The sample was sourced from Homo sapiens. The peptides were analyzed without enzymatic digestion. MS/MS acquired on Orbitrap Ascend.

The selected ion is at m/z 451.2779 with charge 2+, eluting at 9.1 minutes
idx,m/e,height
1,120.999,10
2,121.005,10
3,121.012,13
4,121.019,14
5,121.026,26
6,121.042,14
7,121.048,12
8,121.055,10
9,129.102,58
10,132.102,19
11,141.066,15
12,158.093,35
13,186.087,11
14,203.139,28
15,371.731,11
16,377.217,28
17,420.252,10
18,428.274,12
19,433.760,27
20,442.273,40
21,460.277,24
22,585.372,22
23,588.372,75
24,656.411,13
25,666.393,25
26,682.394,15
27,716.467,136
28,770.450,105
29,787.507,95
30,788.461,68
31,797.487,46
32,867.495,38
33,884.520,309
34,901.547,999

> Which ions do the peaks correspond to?
132.102 [y1], 203.139 [y2], 460.277 [y4], 588.372 [y5], 716.467 [y6], 787.507 [y7], 186.087 [b2], 442.273 [b4], 770.450 [b7], 682.394 [b6-NH3], 377.217 [b7-NH3++], 158.093 [a2], 901.547 [prec]

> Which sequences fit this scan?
{"NAKKKEAL": "firm"}

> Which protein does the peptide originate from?
Dedicator of cytokinesis protein 10 (DOCK10, Q96BY6), residues 776 to 783.

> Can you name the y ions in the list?
y1, y2, y4, y5, y6 and y7.